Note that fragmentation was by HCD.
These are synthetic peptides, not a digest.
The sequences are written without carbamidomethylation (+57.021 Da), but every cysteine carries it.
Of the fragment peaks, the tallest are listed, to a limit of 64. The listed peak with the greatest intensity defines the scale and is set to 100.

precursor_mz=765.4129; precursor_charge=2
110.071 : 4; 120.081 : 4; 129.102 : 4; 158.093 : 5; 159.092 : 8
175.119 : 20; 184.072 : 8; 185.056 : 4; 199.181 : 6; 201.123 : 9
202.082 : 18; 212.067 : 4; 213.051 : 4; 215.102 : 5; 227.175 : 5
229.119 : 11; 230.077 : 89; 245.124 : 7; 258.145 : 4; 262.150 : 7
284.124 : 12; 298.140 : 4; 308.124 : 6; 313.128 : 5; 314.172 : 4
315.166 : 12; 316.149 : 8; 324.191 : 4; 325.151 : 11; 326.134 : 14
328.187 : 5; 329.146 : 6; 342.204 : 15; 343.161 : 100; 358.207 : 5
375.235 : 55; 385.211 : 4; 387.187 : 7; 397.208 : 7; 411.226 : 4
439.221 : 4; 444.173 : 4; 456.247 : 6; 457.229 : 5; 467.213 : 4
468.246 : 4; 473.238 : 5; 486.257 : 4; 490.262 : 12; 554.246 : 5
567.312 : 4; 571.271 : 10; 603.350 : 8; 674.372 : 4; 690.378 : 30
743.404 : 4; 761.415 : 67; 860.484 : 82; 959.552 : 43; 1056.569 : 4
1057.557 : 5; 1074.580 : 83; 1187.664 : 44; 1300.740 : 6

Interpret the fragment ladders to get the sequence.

A neutral mass of 1528.811 Da follows from the precursor at m/z 765.4129 with charge 2+.

From a start of water plus a proton (19.018), the y ions read from the C-terminal end:
y1 175.119: +156.101 = R
y2 262.150: +87.031 = S
y3 375.235: +113.085 = L/I
y4 490.262: +115.027 = D
y5 603.350: +113.088 = L/I
y6 690.378: +87.028 = S
y7 761.415: +71.037 = A
y8 860.484: +99.069 = V
y9 959.552: +99.068 = V
y10 1074.580: +115.028 = D
y11 1187.664: +113.084 = L/I
y12 1300.740: +113.076 = L/I
Gap from the last y ion to MH+: 229.08 = a gap that could be D + N

For the b series, read from the N-terminus and start from a proton (1.007):
b2 230.077: +229.070 = a gap that could be D + N
b3 343.161: +113.084 = L/I
b4 456.247: +113.086 = L/I
b5 571.271: +115.024 = D

So far the sequence reads (229.070 Da)LLDVVASLDLSR, with masses in place of the unread parts. Read L as L or I.

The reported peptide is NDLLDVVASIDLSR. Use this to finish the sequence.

The gap of 229.070 is ND, calculated 229.070.
The peptide's calculated mass is 1528.810 Da.

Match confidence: near certain
Explained peaks: 158.093 [y1-NH3], 175.119 [y1], 199.181 [internal LL-CO], 201.123 [internal SI], 202.082 [a2], 212.067 [b2-H2O], 213.051 [b2-NH3], 215.102 [internal DV], 227.175 [internal LL], 229.119 [internal DL], 230.077 [b2], 245.124 [y2-NH3], 258.145 [internal VAS], 262.150 [y2], 298.140 [internal SID-H2O], 314.172 [internal DVV], 315.166 [a3], 316.149 [internal SID], 325.151 [b3-H2O], 326.134 [b3-NH3], 328.187 [internal LDV], 342.204 [internal DLL], 343.161 [b3], 358.207 [y3-NH3], 375.235 [y3], 385.211 [internal DVVA], 387.187 [internal ASID], 439.221 [b4-NH3], 456.247 [b4], 457.229 [internal DLLD], 473.238 [y4-NH3], 490.262 [y4], 554.246 [b5-NH3], 571.271 [b5], 603.350 [y5], 690.378 [y6], 743.404 [y7-H2O], 761.415 [y7], 860.484 [y8], 959.552 [y9], 1056.569 [y10-H2O], 1057.557 [y10-NH3], 1074.580 [y10], 1187.664 [y11], 1300.740 [y12]